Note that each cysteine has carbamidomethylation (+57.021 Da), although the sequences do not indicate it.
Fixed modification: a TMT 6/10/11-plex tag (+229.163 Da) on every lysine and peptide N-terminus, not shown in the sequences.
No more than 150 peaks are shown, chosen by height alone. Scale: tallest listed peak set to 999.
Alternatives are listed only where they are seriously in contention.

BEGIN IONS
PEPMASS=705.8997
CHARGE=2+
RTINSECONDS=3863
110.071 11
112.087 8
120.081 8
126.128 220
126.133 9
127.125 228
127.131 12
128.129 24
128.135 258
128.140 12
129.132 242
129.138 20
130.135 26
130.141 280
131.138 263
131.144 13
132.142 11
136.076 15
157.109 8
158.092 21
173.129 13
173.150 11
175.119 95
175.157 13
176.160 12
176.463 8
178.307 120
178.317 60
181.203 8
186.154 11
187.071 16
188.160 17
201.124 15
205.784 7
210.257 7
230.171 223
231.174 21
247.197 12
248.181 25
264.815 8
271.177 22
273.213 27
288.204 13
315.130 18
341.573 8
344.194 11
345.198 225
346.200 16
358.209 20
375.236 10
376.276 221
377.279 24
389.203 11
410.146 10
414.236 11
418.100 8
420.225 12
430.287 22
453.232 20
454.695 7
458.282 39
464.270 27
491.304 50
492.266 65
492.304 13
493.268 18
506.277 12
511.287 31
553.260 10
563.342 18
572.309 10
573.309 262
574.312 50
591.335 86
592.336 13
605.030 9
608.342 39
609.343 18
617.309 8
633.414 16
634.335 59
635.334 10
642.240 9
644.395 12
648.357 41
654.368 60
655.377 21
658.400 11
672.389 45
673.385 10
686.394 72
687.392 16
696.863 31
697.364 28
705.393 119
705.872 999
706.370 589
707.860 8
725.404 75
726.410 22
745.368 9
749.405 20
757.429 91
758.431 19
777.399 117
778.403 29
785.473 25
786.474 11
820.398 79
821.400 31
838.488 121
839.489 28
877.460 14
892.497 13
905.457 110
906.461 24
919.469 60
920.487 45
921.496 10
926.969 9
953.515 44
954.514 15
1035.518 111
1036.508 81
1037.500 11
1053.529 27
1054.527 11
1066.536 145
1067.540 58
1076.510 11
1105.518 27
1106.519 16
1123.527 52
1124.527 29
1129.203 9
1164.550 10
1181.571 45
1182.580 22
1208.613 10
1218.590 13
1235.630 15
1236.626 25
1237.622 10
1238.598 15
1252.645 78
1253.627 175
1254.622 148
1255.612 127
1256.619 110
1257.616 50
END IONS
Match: DLDIAYDK (99%)
Formula: C58[13C]8H105N11[15N]2O20; Calculated monoisotopic mass: 1409.7808 Da; Error: +2.9 ppm; Matched intensity: 42%; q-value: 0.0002; Precursor neutral mass: 1409.785 Da; Order not shown by the fragments: none
Ions assigned: reporter (130.14); reporter (131.14); b3 (573.31); reporter (128.14); reporter (129.13); reporter (127.13); b1 (345.20); tag ion (230.17); y1 (376.28); reporter (126.13); y5 (838.49); b7 (1035.52); b5 (757.43); y4 (725.40); b4 (686.39); y3 (654.37); y2 (491.30); b3 isotope (574.31); b6 (920.49); y6 (953.52); b2 (458.28); y5 isotope (839.49); reporter (130.14); y1 isotope (377.28); reporter (128.13); y4 isotope (726.41); a2 (430.29); y3 isotope (655.38); tag ion isotope (231.17); reporter (129.14); b5 isotope (758.43); b1 isotope (346.20); b4 isotope (687.39); y6 isotope (954.51); Imm-Y (136.08); y2 isotope (492.30); a6 (892.50); reporter (131.14); reporter (127.13); reporter (128.14); a4 (658.40); reporter isotope (132.14); b6 isotope (921.50); reporter (126.13)
Likely also present: DFVGEQMSLR/2 at m/z 705.87, with y1 (175.12); y2 (288.20); y3 (375.24); b2 (492.27); y4 (506.28); b3 (591.34); y5 (634.34); b4 (648.36); b5 (777.40); y7 (820.40); b6 (905.46); y8 (919.47); y9 (1066.54); b8 (1123.53)

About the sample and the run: Species of origin: Arabidopsis thaliana. The sample: strain: Col-4; material: seedlings; genotype: wild type; medium: half-strength Murashige and Skoog, 1% sucrose, agar; fraction: 5. Digestion protease: trypsin. Instrument: Orbitrap Fusion Lumos; fragmentation: HCD.